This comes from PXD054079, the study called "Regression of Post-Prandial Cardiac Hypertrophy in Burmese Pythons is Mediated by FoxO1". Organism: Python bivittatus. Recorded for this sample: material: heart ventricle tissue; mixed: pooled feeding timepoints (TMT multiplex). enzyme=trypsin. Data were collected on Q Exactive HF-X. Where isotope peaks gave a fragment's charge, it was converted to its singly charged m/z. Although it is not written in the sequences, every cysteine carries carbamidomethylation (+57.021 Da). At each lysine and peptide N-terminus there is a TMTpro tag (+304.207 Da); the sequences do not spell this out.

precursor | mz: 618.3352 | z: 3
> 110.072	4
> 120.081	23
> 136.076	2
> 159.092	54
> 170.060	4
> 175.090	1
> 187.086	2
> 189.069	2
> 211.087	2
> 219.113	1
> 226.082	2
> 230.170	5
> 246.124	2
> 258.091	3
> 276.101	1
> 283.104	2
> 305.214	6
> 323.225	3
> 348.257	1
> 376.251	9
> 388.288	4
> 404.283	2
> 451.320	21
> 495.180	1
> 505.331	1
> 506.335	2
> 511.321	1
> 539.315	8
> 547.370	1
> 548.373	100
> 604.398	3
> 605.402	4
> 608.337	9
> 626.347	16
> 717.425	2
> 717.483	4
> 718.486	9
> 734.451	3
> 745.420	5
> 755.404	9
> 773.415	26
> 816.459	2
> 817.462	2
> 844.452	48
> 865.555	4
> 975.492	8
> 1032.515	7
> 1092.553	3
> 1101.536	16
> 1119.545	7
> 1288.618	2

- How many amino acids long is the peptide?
  It contains 11 residues.

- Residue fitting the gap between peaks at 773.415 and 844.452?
  A gap of 71.037 fits alanine (A), residue mass 71.037.

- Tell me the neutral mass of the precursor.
  Result 1851.984 Da; calc: (m/z − 1.00728) × 3.

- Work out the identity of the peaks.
  y1+ +K: 451.320
y2+ +P: 548.373
y3+ +W: 734.451
b1+ +A: 376.251
b2+ +Y: 539.315
b3+ +S: 626.347
b4+ +F: 773.415
b5+ +A: 844.452
b6+ +M: 975.492
b7+ +G: 1032.515
b8+ +S: 1119.545
y3-NH3+: 717.425
b3-H2O+: 608.337
b4-H2O+: 755.404
b8-H2O+: 1101.536
a1+: 348.257
a2+: 511.321
a4+: 745.420
a5+: 816.459
int. MG: 189.069
int. FA: 219.113
int. MGS-H2O: 258.091
int. MGS: 276.101
imm F: 120.081
imm Y: 136.076
imm W: 159.092
tag ion: 305.214

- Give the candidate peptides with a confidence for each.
  #1 AYSFAMGSWPK: confident, 99%

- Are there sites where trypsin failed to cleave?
  No, none.

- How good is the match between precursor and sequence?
  The error is -0.1 ppm relative to the theoretical m/z of 618.3352.